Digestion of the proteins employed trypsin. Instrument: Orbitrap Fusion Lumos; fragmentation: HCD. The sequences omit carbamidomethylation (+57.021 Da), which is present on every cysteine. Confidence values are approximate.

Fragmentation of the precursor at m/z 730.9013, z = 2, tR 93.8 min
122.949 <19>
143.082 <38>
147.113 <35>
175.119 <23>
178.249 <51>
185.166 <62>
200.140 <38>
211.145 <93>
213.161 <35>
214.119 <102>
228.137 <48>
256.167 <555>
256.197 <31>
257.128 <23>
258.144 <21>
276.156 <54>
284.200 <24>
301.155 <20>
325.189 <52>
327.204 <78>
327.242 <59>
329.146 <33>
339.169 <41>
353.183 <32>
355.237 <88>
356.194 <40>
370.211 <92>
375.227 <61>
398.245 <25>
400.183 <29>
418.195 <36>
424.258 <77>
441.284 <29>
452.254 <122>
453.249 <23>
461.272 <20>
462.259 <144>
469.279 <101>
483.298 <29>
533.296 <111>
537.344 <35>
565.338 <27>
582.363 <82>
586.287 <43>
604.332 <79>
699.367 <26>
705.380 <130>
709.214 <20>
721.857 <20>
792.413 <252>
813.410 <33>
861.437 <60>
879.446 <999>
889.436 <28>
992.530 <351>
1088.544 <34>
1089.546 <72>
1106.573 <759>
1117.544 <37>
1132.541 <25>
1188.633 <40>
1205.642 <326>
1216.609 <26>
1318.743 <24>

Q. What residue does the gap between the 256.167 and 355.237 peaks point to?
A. The observed gap, 99.070, agrees with the residue mass of valine (V), 99.068.

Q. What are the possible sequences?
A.
* AAIVNISSTAASVEK | 99%

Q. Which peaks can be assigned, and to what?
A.
143.082: b2
147.113: y1
185.166: internal-IV-CO
200.140: internal-NI-CO
213.161: internal-IV
214.119: internal-VN
228.137: internal-NI
256.167: b3
258.144: y2-H2O
276.156: y2
284.200: internal-AIV
327.204: internal-IVN
327.242: a4
355.237: b4
375.227: y3
398.245: internal-AIVN
441.284: a5
452.254: b5-NH3
462.259: y4
469.279: b5
533.296: y5
565.338: b6-NH3
582.363: b6
604.332: y6
705.380: y7
792.413: y8
861.437: y9-H2O
879.446: y9
992.530: y10
1089.546: y11-NH3
1106.573: y11
1205.642: y12

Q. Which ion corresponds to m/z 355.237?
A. Identity of m/z 355.237: b4 - the first 4 residues (AAIV), charge 1+.

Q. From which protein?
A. DeHydrogenases, Short chain (CELE_F20G2.2, Q93545), residues 145 to 159.